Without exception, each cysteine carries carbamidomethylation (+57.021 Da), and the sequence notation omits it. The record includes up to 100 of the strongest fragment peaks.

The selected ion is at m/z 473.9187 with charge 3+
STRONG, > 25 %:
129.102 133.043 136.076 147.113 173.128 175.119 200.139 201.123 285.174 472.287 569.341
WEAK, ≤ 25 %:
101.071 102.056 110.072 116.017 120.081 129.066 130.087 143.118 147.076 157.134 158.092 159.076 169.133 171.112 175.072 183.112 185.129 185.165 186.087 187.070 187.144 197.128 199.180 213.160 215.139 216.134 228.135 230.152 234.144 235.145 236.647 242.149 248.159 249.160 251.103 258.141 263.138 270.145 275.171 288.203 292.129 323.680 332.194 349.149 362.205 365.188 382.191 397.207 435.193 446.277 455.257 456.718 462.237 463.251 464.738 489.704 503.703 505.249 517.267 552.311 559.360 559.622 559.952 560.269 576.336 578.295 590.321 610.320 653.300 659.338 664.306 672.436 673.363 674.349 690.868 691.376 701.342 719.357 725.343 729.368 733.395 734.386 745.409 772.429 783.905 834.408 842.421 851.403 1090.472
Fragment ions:
y1+ +R: 175.119
y4+ +PVT: 472.287
y4++: 236.647
y5+ +P: 569.341
y5++: 285.174
y6+ +C: 729.368
y6++: 365.188
b2+ +TK: 230.152
b5+ +YQG: 578.295
b6+ +I: 691.376
b7+ +C: 851.403
y1-NH3+: 158.092
y4-NH3+: 455.257
y4-NH3++: 228.135
y5-NH3+: 552.311
b6-H2O+: 673.363
b6-NH3+: 674.349
internal YQG: 349.149
internal YQGI: 462.237
immonium Q: 101.071
immonium C(cam): 133.043
immonium Y: 136.076
First choice: TKYQGICPPVTR
Estimated confidence: confident, 99%
Modified residues: only the fixed ones; Elemental formula: C62H102N18O18S; Mass error: +0.2 ppm; Bonds covered: 6 of 11; Protein: Angiotensin-converting enzyme (ACE, P12821); Taxon: Homo sapiens
Further peaks fit a co-eluting peptide: ISKDYSDFTNTK (3+, m/z 473.56): y1+ 147.113, b2+ 201.123, y2+ 248.159, y3+ 362.205, y4+ 463.251, y5+ 610.320, y6+ 725.343, y9+ 1090.472

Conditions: Protease used: trypsin.